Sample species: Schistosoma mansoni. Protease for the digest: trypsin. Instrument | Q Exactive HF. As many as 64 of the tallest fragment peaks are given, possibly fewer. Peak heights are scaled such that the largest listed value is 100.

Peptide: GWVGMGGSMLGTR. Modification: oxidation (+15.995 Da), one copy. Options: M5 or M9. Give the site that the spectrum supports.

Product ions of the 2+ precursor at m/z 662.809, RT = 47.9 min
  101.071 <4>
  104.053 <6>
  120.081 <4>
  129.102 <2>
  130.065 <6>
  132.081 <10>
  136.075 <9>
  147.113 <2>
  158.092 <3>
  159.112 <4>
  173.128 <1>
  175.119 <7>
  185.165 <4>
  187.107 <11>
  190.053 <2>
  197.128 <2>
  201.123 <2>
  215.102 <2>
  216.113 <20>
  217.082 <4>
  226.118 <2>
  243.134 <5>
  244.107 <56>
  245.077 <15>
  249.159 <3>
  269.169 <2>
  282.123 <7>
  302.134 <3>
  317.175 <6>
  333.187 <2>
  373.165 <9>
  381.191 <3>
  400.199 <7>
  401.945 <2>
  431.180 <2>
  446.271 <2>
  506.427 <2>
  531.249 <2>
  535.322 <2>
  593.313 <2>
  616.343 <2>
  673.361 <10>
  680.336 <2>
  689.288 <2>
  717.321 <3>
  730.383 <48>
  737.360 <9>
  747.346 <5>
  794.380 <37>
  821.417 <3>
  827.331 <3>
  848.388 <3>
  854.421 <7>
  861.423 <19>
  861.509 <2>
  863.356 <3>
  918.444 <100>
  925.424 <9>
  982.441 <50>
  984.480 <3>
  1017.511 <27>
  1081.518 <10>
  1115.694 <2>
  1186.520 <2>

The site is M9, and the peptide is written GWVGMGGSM[+15.9949]LGTR. For y6 at 680.336, y7 at 737.360 and y8 at 794.380, M9 gives a match and placement on M5 gives none.

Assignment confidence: 0.99
Annotated peaks:
ion	m/z
Imm-M	104.053
y1-NH3	158.092
y1	175.119
a2	216.113
b2	244.107
y3	333.187
b4	400.199
y4	446.271
y6-CH4SO	616.343
y7-CH4SO	673.361
y6	680.336
y8-CH4SO	730.383
y7	737.360
y8	794.380
y9-CH4SO	861.423
y10-CH4SO	918.444
y9	925.424
y10	982.441
y11-CH4SO	1017.511
y11	1081.518